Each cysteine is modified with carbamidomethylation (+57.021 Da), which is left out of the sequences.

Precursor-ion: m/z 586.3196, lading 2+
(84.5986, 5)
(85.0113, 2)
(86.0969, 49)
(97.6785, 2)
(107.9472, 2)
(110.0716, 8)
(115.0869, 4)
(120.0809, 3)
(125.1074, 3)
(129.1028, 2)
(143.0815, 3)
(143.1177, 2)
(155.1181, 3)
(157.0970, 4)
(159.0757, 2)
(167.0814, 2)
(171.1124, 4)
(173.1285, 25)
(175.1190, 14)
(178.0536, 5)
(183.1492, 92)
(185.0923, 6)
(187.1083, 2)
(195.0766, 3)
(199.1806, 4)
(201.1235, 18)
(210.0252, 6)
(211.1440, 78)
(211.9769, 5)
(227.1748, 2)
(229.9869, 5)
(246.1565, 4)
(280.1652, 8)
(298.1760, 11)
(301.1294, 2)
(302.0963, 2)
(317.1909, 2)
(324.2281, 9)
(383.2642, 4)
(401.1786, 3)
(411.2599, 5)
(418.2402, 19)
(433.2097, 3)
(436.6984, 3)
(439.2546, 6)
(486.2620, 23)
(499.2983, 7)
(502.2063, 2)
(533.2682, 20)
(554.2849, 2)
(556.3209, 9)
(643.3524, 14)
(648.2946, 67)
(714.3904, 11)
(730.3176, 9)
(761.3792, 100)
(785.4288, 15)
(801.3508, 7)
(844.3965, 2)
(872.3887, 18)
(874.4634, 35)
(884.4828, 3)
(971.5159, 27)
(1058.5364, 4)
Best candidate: LSPLIDDTAAR - confident
Elemental formula: C50H86N14O18
Precursor mass error: +0.2 ppm
Matched intensity: 79%
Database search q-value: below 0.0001
From protein: Uncharacterized protein (LtaPh_3007200, A0A640KLP6)
Residues: 107-117
Taxon: Leishmania tarentolae
Order not shown by the fragments: L1-S2
Fragment assignments:
* 175.1190 = y1
* 246.1565 = y2
* 317.1909 = y3
* 418.2402 = y4
* 533.2682 = y5
* 648.2946 = y6
* 761.3792 = y7
* 874.4634 = y8
* 971.5159 = y9
* 486.2620 = y9 2+
* 201.1235 = b2
* 298.1760 = b3
* 411.2599 = b4
* 280.1652 = b3-H2O
* 173.1285 = a2
* 383.2642 = a4
* 115.0869 = int. AA-CO
* 143.0815 = int. AA
* 157.0970 = int. SP-CO
* 167.0814 = int. SP-H2O
* 183.1492 = int. PL-CO
* 185.0923 = int. SP
* 199.1806 = int. LI-CO
* 211.1440 = int. PL
* 227.1748 = int. LI
* 324.2281 = int. PLI
* 439.2546 = int. PLID
* 554.2849 = int. PLIDD
* 86.0969 = Imm-L/I

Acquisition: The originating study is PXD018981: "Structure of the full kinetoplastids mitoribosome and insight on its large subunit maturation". The study covers Leishmania tarentolae and Trypanosoma cruzi cruzi. The digest was prepared with trypsin. Acquired on Q Exactive with HCD.